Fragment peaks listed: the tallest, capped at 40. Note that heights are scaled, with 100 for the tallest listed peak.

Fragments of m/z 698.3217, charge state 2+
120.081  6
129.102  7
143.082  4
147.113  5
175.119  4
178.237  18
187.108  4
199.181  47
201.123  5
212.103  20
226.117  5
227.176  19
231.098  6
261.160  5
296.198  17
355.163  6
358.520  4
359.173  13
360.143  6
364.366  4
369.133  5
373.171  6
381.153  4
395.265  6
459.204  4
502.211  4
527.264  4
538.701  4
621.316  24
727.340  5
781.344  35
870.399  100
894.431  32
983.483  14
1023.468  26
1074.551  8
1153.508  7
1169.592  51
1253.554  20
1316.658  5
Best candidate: [Carbamyl]-VTEEIC[Carbamidomethyl]PWYR
P(correct): 0.90
Mods: carbamylation on the N-terminus and carbamidomethylation on C6
Calculated monoisotopic mass: 1394.6289 Da
Precursor error: -0.0 ppm
Intensity explained: 30%
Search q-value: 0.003
Organism: Trichoplusia ni
Precursor neutral mass: 1394.629 Da
Explained peaks: {"175.12": "y(1)", "621.32": "y(4)", "781.34": "y(5)", "894.43": "y(6)", "1023.47": "y(7)", "1253.55": "y(9)", "143.08": "b(1)", "373.17": "b(3)", "502.21": "b(4)", "226.12": "b(2)-H2O", "355.16": "b(3)-H2O", "360.14": "int TEE"}

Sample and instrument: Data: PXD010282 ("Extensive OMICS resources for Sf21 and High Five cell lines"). Organisms in this study: Spodoptera frugiperda and Trichoplusia ni. Sample details: strain: High Five; material: cells; extract: tryptic peptides, high pH reversed-phase prefractionated; method: MaxQuant Andromeda peak list, HCD FTMS. The protease here was trypsin. Fragment m/z values are singly charged equivalents where a charge could be assigned, and as recorded otherwise.